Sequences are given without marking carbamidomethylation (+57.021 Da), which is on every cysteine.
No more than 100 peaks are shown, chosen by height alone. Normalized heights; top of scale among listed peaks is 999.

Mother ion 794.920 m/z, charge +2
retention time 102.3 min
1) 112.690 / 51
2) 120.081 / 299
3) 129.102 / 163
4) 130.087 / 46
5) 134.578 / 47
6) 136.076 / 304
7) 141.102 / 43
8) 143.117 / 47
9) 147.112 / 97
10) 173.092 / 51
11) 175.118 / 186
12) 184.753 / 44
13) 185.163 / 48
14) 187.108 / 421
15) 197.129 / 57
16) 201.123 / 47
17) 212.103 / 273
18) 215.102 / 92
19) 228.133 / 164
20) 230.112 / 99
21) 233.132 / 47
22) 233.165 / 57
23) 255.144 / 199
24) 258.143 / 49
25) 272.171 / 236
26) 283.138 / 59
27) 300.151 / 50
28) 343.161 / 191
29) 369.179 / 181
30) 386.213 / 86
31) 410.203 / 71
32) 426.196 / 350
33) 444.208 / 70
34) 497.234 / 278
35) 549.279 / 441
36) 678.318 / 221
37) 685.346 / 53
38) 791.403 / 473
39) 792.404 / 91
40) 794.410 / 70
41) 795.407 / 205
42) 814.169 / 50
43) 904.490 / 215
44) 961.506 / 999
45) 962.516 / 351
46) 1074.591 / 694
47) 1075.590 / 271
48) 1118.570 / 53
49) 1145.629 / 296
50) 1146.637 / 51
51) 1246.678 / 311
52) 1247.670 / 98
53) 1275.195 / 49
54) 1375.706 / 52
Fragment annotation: 136.076 (Imm-Y); 173.092 (internal TA); 175.118 (y1); 187.108 (a2); 212.103 (internal NP); 215.102 (b2); 228.133 (internal VQ); 230.112 (internal QT); 255.144 (y2-NH3); 272.171 (y2); 343.161 (b3); 386.213 (y3); 426.196 (b4-H2O); 444.208 (b4); 497.234 (b5-H2O); 549.279 (y4); 678.318 (y5); 685.346 (b7); 791.403 (y6); 792.404 (y6 isotope); 904.490 (y7); 961.506 (y8); 962.516 (y8 isotope); 1074.591 (y9); 1075.590 (y9 isotope); 1145.629 (y10); 1146.637 (y10 isotope); 1246.678 (y11); 1247.670 (y11 isotope)
Call: DVQTALGILT(fo)YNPR 0.90
PTMs: formylation on T10
Chemical formula: C70H113N19O23
Calculated mass: 1587.8257 Da
Matched intensity: 79%
Cleavages seen: 12 of 13
Residues whose order the peaks leave open: D1-V2

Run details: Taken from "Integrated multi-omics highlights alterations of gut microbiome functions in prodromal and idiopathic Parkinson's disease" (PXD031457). Sample conditions: organism: human gut metagenome; material: feces. Digestion enzyme: trypsin. The peptides were measured on Q Exactive HF.